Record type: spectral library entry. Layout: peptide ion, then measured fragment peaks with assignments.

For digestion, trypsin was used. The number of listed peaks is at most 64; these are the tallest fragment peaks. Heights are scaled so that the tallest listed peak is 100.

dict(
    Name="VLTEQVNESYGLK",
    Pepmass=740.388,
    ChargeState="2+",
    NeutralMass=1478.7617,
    mass_to_charge=np.array([129.101, 174.160, 185.162, 810.401, 1267.616, 909.468, 213.152, 1037.528, 1166.572, 1020.504, 147.106, 242.177, 567.315, 171.125, 103.123, 156.137, 231.096, 203.103, 696.360, 317.219, 359.156, 651.261, 244.124, 1461.765, 314.202, 480.285, 219.135, 1019.521, 120.081, 136.072, 327.214, 722.364, 793.377, 678.342, 605.256, 1148.555, 296.198, 215.136, 240.103, 577.265, 187.110, 1372.652, 258.112, 285.195, 300.153, 682.350, 183.133, 891.444, 472.233, 251.091, 127.086, 159.088, 268.141, 197.128, 201.123, 256.177, 217.098, 260.199, 152.056]),
    ab=np.array([100.0, 45.2, 37.1, 36.6, 34.5, 30.2, 23.1, 22.8, 18.8, 14.6, 13.2, 12.7, 12.3, 11.1, 10.9, 9.8, 7.9, 7.7, 7.3, 7.3, 7.3, 7.0, 6.3, 6.1, 6.0, 5.8, 5.8, 5.7, 5.6, 5.3, 5.0, 4.7, 4.6, 4.5, 4.4, 4.3, 4.0, 3.9, 3.6, 3.6, 3.6, 3.6, 3.3, 2.9, 2.9, 2.9, 2.8, 2.7, 2.7, 2.5, 2.5, 2.4, 2.3, 2.3, 2.2, 2.0, 1.9, 1.8, 1.5]),
    ion=["y1-H2O", "", "", "y7", "y11", "y8", "", "y9", "y10", "y9-NH3", "", "", "y5", "", "", "", "internal TE", "internal TE-CO", "y6", "y3", "internal TEQ", "", "", "", "", "y4", "", "y9-H2O", "", "", "", "", "y7-NH3", "y6-H2O", "", "y10-H2O", "b3-H2O", "", "", "", "", "", "", "", "", "", "", "", "", "", "", "", "", "", "", "", "", "y2", ""]
)
Assignment confidence: 0.99